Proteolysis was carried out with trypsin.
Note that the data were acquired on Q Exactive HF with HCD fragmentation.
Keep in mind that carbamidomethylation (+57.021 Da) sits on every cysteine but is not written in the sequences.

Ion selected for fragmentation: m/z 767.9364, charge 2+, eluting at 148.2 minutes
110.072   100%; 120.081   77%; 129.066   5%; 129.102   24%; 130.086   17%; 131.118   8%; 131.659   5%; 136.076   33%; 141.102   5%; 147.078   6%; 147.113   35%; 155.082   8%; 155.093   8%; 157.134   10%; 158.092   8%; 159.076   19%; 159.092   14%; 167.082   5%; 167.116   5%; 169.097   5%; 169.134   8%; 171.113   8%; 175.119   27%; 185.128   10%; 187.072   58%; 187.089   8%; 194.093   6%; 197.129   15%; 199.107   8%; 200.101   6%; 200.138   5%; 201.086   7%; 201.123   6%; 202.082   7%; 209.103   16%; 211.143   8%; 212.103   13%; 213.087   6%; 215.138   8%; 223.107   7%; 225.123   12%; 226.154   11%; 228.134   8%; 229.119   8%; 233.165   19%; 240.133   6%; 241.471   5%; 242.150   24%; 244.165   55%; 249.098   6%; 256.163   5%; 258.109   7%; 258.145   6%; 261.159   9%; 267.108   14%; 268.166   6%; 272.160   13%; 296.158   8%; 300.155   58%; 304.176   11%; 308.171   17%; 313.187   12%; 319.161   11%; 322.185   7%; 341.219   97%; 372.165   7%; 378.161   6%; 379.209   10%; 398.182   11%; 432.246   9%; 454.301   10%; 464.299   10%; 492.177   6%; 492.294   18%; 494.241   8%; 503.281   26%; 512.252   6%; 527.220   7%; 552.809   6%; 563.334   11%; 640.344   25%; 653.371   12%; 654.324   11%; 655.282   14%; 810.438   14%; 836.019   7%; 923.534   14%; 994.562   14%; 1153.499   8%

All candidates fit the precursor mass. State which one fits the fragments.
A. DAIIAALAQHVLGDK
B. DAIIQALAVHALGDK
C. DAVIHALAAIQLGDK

Candidate B. b and y ions matched: 5 for A, 10 for B and 4 for C.

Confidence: 0.99
Peak assignments: immonium H (110.072) | y1-18 (129.102) | y1-17 (130.086) | y1 (147.113) | a2 (159.076) | b2 (187.072) | ALG internal (242.150) | a3 (272.160) | b3 (300.155) | AVH internal (308.171) | IQA internal (313.187) | y3 (319.161) | HAL internal (322.185) | AVHA internal (379.209) | y4 (432.246) | y5 (503.281) | y11-18^2 (552.809) | y6 (640.344) | y8 (810.438) | y9 (923.534) | y10 (994.562)